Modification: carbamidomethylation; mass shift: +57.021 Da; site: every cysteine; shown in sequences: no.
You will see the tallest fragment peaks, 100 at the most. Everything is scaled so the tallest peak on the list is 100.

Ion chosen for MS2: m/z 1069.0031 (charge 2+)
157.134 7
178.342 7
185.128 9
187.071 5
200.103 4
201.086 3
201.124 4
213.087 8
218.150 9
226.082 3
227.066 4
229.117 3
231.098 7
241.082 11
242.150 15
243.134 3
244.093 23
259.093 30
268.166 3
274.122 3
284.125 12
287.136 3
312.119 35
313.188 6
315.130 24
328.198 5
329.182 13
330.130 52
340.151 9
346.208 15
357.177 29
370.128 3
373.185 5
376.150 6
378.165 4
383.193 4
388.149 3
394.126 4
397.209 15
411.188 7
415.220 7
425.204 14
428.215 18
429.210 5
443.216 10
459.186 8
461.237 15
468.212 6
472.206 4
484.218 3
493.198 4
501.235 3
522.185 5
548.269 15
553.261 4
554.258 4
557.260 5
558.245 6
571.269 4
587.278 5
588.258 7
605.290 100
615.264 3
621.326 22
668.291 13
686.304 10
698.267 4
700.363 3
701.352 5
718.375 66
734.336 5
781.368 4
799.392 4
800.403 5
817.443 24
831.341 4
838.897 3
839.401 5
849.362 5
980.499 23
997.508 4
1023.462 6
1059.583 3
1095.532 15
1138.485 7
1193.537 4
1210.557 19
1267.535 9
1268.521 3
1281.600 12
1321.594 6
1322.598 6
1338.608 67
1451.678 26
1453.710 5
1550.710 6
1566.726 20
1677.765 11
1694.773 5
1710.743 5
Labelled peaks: 218.150 -> y2, 346.208 -> y3, 461.237 -> y4, 548.269 -> y5, 605.290 -> y6, 718.375 -> y7, 817.443 -> y8, 980.499 -> y9, 1095.532 -> y10, 1210.557 -> y11, 1281.600 -> y12, 1338.608 -> y13, 1566.726 -> y15, 1694.773 -> y16, 259.093 -> b2, 330.130 -> b3, 443.216 -> b4, 571.269 -> b5, 686.304 -> b6, 799.392 -> b7, 201.124 -> y2-NH3, 328.198 -> y3-H2O, 329.182 -> y3-NH3, 587.278 -> y6-H2O, 588.258 -> y6-NH3, 700.363 -> y7-H2O, 701.352 -> y7-NH3, 800.403 -> y8-NH3, 1193.537 -> y11-NH3, 1321.594 -> y13-NH3, 1677.765 -> y16-NH3, 838.897 -> y16-H2O²⁺, 241.082 -> b2-H2O, 312.119 -> b3-H2O, 425.204 -> b4-H2O, 553.261 -> b5-H2O, 668.291 -> b6-H2O, 781.368 -> b7-H2O, 231.098 -> a2, 415.220 -> a4, 157.134 -> AL-CO internal, 185.128 -> AL internal, 187.071 -> AD internal, 200.103 -> QA internal, 201.086 -> EA internal, 229.117 -> DL internal, 242.150 -> LQ internal, 244.093 -> QD internal, 313.188 -> ALQ internal, 315.130 -> DQA internal, 357.177 -> LQD internal, 378.165 -> DYV internal, 388.149 -> GSDQ internal, 394.126 -> DDY internal, 428.215 -> ALQD internal, 839.401 -> y16-H2O²⁺+i, 1322.598 -> y13-NH3+i
Match: EEALQDLGADDYVIGSDQAK
ID confidence: 99%
Modified residues: none
Chemical formula: C90H141N23O37
Explained intensity: 76%
Bond coverage: 17 of 19
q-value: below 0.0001
Precursor neutral mass: 2135.992 Da
Order not fixed by the main ion series: A19-K20

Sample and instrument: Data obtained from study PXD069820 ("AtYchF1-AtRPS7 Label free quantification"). Sampled organism(s): Arabidopsis thaliana. Total protein from 11-day-old whole seedlings, chloroform-methanol precipitation, urea lysis, DTT/iodoacetamide, overnight tryptic digestion, C18 desalting; label-free LC-MS/MS on an Orbitrap Fusion Lumos. Sample details: material: whole seedlings; time: 11 days old. Protease used: trypsin. These are HCD spectra acquired on Orbitrap Fusion Lumos.